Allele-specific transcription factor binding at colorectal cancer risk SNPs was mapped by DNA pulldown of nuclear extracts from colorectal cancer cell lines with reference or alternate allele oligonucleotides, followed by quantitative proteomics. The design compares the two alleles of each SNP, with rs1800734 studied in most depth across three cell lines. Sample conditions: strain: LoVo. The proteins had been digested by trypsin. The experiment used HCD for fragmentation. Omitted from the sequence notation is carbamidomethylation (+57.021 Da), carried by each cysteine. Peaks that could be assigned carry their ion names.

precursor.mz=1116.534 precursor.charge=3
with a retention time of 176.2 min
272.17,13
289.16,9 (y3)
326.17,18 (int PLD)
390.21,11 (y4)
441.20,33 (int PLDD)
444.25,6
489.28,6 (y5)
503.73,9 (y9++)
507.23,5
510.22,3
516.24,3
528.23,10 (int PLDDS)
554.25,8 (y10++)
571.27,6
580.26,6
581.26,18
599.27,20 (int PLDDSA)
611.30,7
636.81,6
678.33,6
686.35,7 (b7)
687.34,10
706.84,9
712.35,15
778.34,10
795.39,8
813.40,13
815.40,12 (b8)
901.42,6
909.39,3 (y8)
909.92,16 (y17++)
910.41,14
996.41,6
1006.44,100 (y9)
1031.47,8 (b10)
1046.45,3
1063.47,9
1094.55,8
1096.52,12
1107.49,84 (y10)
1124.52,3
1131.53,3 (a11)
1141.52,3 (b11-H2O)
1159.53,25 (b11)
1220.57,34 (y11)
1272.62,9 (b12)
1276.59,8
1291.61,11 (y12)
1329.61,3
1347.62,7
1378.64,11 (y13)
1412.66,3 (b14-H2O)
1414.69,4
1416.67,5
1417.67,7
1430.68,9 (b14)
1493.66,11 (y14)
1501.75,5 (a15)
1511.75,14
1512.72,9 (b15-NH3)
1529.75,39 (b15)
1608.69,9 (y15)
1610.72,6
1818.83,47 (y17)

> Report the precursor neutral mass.
M = (m/z − 1.00728) × 3 = 3346.580 Da.

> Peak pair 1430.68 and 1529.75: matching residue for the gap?
gap=99.07; residue=valine (V); residue mass=99.07

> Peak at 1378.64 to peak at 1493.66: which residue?
They sit 115.02 apart, and that matches aspartate (D) (residue mass 115.03).

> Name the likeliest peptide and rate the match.
LPGTMSVESEQLTGVPLDDSAITPMCEVTGGR - 0.98